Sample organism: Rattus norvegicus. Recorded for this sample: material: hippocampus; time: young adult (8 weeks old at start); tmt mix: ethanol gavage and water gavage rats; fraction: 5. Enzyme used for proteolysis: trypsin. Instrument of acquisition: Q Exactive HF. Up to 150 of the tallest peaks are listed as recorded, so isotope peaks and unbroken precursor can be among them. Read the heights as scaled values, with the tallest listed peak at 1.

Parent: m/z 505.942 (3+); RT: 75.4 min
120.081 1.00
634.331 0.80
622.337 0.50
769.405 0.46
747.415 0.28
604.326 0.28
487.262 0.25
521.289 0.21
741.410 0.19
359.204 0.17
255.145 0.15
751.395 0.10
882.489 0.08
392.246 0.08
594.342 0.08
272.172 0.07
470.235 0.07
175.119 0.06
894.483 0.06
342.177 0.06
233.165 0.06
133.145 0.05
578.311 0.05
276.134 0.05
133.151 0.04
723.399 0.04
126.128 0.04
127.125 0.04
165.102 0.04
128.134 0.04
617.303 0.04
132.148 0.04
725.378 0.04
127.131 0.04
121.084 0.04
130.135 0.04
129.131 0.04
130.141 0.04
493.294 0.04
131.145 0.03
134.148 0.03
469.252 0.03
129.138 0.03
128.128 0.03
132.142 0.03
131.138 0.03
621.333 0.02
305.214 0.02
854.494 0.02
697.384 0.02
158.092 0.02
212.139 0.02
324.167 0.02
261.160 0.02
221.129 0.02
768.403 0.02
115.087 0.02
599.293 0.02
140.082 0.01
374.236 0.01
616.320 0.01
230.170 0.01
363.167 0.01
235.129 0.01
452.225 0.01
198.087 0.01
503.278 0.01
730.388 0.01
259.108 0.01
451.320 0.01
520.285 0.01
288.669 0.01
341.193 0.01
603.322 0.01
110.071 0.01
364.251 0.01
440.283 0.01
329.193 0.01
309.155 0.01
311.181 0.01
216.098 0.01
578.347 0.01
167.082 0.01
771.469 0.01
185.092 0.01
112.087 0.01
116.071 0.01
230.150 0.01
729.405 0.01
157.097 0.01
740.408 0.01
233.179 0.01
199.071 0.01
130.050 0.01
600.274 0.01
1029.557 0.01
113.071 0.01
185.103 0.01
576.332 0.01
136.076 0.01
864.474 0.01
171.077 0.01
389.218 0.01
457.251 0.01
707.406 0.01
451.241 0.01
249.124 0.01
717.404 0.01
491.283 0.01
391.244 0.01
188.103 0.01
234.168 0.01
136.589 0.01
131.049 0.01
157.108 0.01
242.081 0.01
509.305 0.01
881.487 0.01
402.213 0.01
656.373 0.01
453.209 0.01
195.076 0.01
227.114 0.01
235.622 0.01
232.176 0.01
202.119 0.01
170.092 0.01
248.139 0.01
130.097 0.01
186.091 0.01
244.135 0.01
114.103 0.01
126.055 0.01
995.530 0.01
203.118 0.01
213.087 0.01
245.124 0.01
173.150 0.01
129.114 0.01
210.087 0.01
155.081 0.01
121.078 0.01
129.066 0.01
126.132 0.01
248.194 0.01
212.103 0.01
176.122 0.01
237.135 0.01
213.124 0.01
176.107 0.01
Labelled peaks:
  175.119 y1
  272.172 y2
  136.589 y2^2+
  359.204 y3
  487.262 y4
  244.135 y4^2+
  634.331 y5
  747.415 y6
  894.483 y7
  995.530 y8
  392.246 b1
  521.289 b2
  622.337 b3
  769.405 b4
  882.489 b5
  1029.557 b6
  157.108 y1-H2O
  158.092 y1-NH3
  255.145 y2-NH3
  341.193 y3-H2O
  342.177 y3-NH3
  469.252 y4-H2O
  470.235 y4-NH3
  235.129 y4-H2O^2+
  235.622 y4-NH3^2+
  616.320 y5-H2O
  617.303 y5-NH3
  309.155 y5-NH3^2+
  729.405 y6-H2O
  730.388 y6-NH3
  503.278 b2-H2O
  604.326 b3-H2O
  751.395 b4-H2O
  864.474 b5-H2O
  364.251 a1
  493.294 a2
  594.342 a3
  741.410 a4
  854.494 a5
  157.097 SP-CO internal
  167.082 SP-H2O internal
  185.092 SP internal
  188.103 QS-CO internal
  198.087 QS-H2O internal
  216.098 QS internal
  221.129 TF-CO internal
  233.165 FI-CO internal
  248.139 FQ-CO internal
  249.124 TF internal
  261.160 FI internal
  276.134 FQ internal
  363.167 FQS internal
  389.218 IFQ internal
  112.087 R-NH3 immonium
  120.081 F immonium
  129.114 R immonium
  305.214 intact tag
  126.128 tag reporter
  126.132 tag reporter
  127.125 tag reporter
  127.131 tag reporter
  128.128 tag reporter
  128.134 tag reporter
  129.131 tag reporter
  129.138 tag reporter
  130.135 tag reporter
  130.141 tag reporter
  131.138 tag reporter
  131.145 tag reporter
  132.142 tag reporter
  132.148 tag reporter
  133.145 tag reporter
  133.151 tag reporter
  134.148 tag reporter
  121.084 F immonium 13C
  176.122 y1 13C
  234.168 FI-CO internal 13C
Best candidate: [TMTpro]-SETFIFQSPR
ID confidence: near certain
Other contenders: none in contention
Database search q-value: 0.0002
Organism: Rattus norvegicus
Stretches of unproven order: none